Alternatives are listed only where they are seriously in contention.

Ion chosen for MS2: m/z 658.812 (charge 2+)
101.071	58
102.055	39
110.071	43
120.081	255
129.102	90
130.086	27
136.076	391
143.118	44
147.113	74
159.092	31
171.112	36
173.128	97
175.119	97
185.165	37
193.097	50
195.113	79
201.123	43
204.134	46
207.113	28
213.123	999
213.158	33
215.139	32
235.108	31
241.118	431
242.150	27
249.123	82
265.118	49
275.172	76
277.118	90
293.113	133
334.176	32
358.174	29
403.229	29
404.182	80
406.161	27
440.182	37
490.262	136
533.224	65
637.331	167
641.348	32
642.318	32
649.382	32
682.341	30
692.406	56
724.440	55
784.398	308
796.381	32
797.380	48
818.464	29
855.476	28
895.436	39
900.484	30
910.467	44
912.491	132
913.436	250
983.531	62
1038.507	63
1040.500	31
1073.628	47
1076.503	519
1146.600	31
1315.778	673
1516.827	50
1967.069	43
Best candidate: [+26.0157]-DVYEFFSQAGK [moderate, 80%]
Neutral mass: 1315.609 Da
What each peak is:
147.113  y1+
204.134  y2+
275.172  y3+
403.229  y4+
490.262  y5+
637.331  y6+
784.398  y7+
913.436  y8+
1076.503  y9+
241.118  b2+
404.182  b3+
533.224  b4+
129.102  y1-H2O+
130.086  y1-NH3+
895.436  y8-H2O+
213.123  a2+
207.113  internal FS-CO
235.108  internal FS
249.123  internal EF-CO
265.118  internal YE-CO
277.118  internal EF
293.113  internal YE
440.182  internal YEF
101.071  Imm-Q
102.055  Imm-E
120.081  Imm-F
136.076  Imm-Y

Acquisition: The sample originates from Nicotiana benthamiana. Experimental condition: material: leaf nuclear fractions and isolated Cajal bodies; extract: fluorescence-activated sorted nuclei and particles, crosslink reversed; method: label-free, Orbitrap Exploris 480, top20 HCD; pooled peak list. The digestion used trypsin. Fragment m/z values are singly charged equivalents where a charge could be assigned, and as recorded otherwise.